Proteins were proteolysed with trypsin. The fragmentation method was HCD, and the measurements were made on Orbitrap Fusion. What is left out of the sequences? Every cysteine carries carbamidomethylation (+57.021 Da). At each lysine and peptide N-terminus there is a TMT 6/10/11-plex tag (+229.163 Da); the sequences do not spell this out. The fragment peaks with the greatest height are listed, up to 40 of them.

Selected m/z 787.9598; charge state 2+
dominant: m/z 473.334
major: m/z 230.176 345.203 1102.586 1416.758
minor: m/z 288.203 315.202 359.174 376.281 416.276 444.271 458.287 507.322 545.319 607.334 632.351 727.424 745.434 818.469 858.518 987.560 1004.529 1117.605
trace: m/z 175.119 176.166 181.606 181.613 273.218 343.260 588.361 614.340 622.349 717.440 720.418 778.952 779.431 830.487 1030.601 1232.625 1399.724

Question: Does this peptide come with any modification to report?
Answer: No, nothing to report.

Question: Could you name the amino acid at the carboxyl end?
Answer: K (lysine).

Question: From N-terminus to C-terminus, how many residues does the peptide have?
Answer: Number of residues: 10.

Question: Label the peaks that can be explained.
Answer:
* 473.334 = y2
* 1102.586 = b8
* 345.203 = b1
* 745.434 = b5
* 632.351 = b4
* 376.281 = y1
* 444.271 = b2
* 858.518 = b6
* 545.319 = b3
* 987.560 = b7
* 416.276 = a2
* 727.424 = b5-H2O
* 717.440 = a5
* 588.361 = y3
* 1030.601 = y7
* 830.487 = y5
* 614.340 = b4-H2O
* 778.952 = precursor-H2O(2+)

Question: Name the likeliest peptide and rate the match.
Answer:
#1 DVTSLLEDPK (99%)